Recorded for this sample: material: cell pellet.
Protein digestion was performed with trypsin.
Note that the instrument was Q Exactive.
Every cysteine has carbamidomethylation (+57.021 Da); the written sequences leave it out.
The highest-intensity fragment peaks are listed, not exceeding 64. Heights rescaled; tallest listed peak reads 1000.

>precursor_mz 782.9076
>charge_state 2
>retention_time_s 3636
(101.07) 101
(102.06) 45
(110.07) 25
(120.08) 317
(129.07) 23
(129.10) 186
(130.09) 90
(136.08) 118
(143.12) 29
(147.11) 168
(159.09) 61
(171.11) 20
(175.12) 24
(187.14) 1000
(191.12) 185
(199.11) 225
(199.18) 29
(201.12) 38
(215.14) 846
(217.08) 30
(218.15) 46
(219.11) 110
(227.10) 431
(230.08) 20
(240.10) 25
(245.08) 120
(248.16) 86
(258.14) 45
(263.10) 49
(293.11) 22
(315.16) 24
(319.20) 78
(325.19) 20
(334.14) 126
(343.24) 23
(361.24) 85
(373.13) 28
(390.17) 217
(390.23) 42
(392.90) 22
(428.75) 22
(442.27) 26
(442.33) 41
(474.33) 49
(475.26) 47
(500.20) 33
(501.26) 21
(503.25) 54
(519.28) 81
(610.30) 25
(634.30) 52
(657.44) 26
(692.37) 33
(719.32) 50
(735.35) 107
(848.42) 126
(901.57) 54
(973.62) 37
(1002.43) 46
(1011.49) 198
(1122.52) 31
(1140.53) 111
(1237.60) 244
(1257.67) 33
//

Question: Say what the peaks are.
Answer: 147.11 -> y1 | 218.15 -> y2 | 319.20 -> y3 | 390.23 -> y4 | 519.28 -> y5 | 634.30 -> y6 | 735.35 -> y7 | 848.42 -> y8 | 1011.49 -> y9 | 1140.53 -> y10 | 1237.60 -> y11 | 215.14 -> b2 | 129.10 -> y1-H2O | 130.09 -> y1-NH3 | 201.12 -> y2-NH3 | 501.26 -> y5-H2O | 1122.52 -> y10-H2O | 610.30 -> y11-H2O++ | 187.14 -> a2 | 199.11 -> int(PE-CO) | 217.08 -> int(TD) | 227.10 -> int(PE) | 245.08 -> int(DE) | 293.11 -> int(EY) | 390.17 -> int(PEY) | 503.25 -> int(IPEY) | 719.32 -> int(PEYLTD) | 102.06 -> imm E | 136.08 -> imm Y

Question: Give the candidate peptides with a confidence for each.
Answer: TLIPEYLTDEATAK
Certainty: 99%

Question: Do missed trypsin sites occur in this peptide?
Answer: No, none.

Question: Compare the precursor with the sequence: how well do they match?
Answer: Using the theoretical m/z of 782.9089, one obtains an error of -1.6 ppm.